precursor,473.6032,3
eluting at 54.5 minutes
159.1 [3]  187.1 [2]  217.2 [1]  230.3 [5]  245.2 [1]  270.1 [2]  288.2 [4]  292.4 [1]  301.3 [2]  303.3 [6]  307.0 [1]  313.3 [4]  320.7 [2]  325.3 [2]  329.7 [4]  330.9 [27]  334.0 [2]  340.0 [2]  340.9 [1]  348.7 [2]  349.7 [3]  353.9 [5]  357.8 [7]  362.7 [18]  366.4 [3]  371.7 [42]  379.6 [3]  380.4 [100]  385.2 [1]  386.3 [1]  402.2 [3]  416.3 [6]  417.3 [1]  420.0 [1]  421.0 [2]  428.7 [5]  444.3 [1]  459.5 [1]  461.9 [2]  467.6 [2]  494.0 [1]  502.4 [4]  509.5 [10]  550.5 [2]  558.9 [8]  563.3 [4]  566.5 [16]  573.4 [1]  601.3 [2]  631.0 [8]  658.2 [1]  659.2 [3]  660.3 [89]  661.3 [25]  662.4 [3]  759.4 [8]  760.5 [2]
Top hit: TGENK(+229.16)PFLGAR
Certainty: confident, 99%
PTMs: a TMT 6/10/11-plex tag on K5 | Theoretical neutral mass: 1417.7881 Da | Precursor mass error: -0.2 ppm | Bond coverage: 7 of 10 | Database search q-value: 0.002 | Measured neutral mass: 1417.788 Da | Order taken from the database: T1-G2, G9-R11
Fragment ions: 380.4 = b5^2+, 660.3 = y6, 371.7 = b5-H2O^2+ or b5-NH3^2+, 330.9 = y6^2+, 661.3 = y6 iso1, 566.5 = y8^2+, 509.5 = y7^2+, 759.4 = b5, 631.0 = y9^2+, 558.9 = b8^2+, 416.3 = y4, 303.3 = y3, 428.7 = b6^2+, 563.3 = y5, 502.4 = b7^2+, 288.2 = b3, 402.2 = b4, 159.1 = b2, 760.5 = b5 iso1, 417.3 = y4 iso1

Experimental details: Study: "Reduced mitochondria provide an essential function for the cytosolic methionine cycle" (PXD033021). Taxon: Paratrimastix pyriformis. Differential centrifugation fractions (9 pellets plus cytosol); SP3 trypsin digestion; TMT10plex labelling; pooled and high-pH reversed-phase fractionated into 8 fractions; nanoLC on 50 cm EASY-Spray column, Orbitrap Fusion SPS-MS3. Recorded for this sample: material: cells; tmt channels: differential centrifugation subcellular fractions (LOPIT). The protein sample was treated with trypsin for digestion. The instrument was Orbitrap Fusion, and the fragmentation method was CID. Fragment tolerance: 0.5 m/z.